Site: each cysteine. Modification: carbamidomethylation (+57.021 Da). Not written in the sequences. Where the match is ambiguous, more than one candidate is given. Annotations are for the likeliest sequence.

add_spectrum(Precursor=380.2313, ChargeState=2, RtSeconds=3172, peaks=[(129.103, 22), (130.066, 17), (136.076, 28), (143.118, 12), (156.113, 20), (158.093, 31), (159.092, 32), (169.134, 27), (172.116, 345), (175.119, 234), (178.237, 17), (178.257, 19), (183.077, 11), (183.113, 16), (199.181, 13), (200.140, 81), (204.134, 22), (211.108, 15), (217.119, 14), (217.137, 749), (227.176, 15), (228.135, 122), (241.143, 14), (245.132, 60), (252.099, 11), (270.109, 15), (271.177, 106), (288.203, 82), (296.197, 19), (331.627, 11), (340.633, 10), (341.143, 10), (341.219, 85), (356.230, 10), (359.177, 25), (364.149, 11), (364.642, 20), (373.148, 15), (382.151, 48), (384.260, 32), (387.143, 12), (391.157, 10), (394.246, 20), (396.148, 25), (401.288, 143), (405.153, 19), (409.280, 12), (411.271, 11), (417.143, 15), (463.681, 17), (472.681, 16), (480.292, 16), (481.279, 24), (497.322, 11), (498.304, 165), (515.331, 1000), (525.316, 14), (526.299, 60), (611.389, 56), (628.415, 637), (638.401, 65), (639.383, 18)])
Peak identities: y1+ = 175.119, y2+ = 288.203, y3+ = 401.288, y5+ = 515.331, y6+ = 628.415, b2+ = 245.132, b4+ = 359.177, y1-NH3+ = 158.093, y2-NH3+ = 271.177, y3-NH3+ = 384.260, y5-NH3+ = 498.304, y6-NH3+ = 611.389, a2+ = 217.137, internal LL-CO = 199.181, internal LL = 227.176, internal LGG = 228.135, internal LGGL = 341.219
Top hit: MLGGLLR (likely, 75%)
Neutral mass: 758.448 Da

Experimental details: The sample originates from Moorella thermoacetica ATCC 39073. Conditions of this sample: strain: ATCC 39073. The proteins were cleaved with trypsin. Instrument used: Orbitrap Fusion Lumos. Fragmentation used: HCD.